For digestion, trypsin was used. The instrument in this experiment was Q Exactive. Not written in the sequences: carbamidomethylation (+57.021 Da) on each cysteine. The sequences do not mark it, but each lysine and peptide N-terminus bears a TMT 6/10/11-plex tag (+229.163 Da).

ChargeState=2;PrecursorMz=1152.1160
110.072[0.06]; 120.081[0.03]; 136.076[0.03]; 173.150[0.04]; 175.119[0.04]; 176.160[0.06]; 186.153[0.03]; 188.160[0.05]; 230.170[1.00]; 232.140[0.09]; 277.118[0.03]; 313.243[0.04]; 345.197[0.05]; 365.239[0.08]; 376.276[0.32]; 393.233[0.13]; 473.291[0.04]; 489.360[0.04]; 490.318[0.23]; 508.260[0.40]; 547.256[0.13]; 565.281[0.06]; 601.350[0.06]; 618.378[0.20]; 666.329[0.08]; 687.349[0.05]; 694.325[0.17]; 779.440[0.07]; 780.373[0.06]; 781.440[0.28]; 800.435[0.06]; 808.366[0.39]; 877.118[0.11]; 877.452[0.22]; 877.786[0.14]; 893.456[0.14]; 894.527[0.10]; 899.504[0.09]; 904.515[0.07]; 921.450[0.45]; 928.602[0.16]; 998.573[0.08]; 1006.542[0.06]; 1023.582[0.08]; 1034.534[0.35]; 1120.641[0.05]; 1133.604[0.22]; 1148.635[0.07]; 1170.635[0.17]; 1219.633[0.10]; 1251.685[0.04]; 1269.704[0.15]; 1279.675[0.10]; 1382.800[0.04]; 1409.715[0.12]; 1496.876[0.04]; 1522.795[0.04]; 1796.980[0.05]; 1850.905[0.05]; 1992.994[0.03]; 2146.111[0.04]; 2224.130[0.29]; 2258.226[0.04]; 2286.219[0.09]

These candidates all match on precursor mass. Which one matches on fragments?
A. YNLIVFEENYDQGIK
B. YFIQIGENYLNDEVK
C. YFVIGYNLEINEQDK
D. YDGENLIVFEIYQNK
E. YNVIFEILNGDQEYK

D, namely YDGENLIVFEIYQNK. The b and y ion matches total 4 for A, 6 for B, 2 for C, 18 for D and 3 for E.

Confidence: high
Annotation: 120.081 [imm F], 136.076 [imm Y], 230.170 [intact tag], 277.118 [internal-FE], 365.239 [a1], 376.276 [y1], 393.233 [b1], 473.291 [y2-NH3], 490.318 [y2], 508.260 [b2], 565.281 [b3], 601.350 [y3-NH3], 618.378 [y3], 666.329 [a4], 694.325 [b4], 780.373 [a5], 781.440 [y4], 808.366 [b5], 893.456 [a6], 894.527 [y5], 921.450 [b6], 1006.542 [y6-NH3], 1034.534 [b7], 1133.604 [b8], 1170.635 [y7], 1251.685 [y8-H2O], 1269.704 [y8], 1382.800 [y9], 1409.715 [b10], 1522.795 [b11]